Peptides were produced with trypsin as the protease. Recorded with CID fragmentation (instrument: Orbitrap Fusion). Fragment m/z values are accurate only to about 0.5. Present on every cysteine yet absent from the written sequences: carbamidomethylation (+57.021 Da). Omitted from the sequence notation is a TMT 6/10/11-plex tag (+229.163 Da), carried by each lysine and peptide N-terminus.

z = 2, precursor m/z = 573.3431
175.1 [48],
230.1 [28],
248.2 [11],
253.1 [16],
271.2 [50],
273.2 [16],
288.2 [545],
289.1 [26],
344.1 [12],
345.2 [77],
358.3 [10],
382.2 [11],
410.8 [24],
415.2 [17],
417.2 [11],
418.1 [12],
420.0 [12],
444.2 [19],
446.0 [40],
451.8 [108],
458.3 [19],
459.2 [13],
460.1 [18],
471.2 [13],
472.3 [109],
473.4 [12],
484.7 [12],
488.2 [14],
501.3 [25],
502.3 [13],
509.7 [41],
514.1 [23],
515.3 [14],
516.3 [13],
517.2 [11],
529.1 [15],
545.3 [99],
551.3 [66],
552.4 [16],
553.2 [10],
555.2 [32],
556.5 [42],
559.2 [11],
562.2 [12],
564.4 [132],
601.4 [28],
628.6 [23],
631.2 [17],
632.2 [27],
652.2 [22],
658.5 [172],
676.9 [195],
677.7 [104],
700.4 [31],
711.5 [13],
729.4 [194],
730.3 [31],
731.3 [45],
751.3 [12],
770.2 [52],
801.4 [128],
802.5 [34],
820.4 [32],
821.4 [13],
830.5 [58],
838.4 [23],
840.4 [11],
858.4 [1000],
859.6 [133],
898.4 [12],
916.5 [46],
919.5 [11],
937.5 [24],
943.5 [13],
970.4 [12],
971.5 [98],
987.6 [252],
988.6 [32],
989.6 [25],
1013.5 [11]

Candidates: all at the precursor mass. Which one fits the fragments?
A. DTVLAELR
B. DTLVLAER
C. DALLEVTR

Answer: A

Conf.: 95%
Fragment assignments: {"858.4": "b6", "288.2": "y2", "729.4": "b5", "658.5": "b4", "859.6": "b6 M+1", "564.4": "precursor-H2O++", "801.4": "y7", "545.3": "b3", "971.5": "b7", "345.2": "b1", "830.5": "a6", "271.2": "y2-NH3", "175.1": "y1", "802.5": "y7 M+1", "730.3": "b5 M+1", "700.4": "y6", "601.4": "y5"}